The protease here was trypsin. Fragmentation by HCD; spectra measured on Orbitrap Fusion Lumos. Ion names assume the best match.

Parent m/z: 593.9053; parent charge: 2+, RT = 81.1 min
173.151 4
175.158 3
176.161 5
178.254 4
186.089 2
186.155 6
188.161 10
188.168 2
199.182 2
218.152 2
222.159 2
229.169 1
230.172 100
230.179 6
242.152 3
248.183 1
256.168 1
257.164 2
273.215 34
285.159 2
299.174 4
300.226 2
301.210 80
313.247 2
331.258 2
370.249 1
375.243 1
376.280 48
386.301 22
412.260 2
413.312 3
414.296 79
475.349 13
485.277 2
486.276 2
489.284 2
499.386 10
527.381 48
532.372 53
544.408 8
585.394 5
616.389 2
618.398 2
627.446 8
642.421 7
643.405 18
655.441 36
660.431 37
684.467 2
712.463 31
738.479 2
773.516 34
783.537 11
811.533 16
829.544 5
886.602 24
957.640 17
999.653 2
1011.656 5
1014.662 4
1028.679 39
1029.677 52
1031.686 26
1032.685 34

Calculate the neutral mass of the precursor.
With 1.00728 as the proton mass, (m/z − 1.00728) × 2 = 1185.796 Da.

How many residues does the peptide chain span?
7 amino acid residues.

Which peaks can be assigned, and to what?
y1 376.280
y2 475.349
y3 532.372
y4 660.431
y5 773.516
y6 886.602
b1 301.210
b2 414.296
b3 527.381
b4 655.441
b5 712.463
b6 811.533
y4-18 642.421
y4-17 643.405
a1 273.215
a2 386.301
a3 499.386
a4 627.446
a5 684.467
a6 783.537
parent-17(2+) 585.394
int. QG 186.089
int. LQ 242.152
int. QGV 285.159
int. LQG 299.174
int. LLQG 412.260
cleaved tag 230.172

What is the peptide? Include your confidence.
1. [TMT6plex]-ALLQGVK[TMT6plex] | almost certain, 99%

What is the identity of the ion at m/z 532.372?
For m/z 532.372, the assignment is y3: the last 3 residues (GVK), charge 1+.

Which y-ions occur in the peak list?
y1, y2, y3, y4, y5 and y6.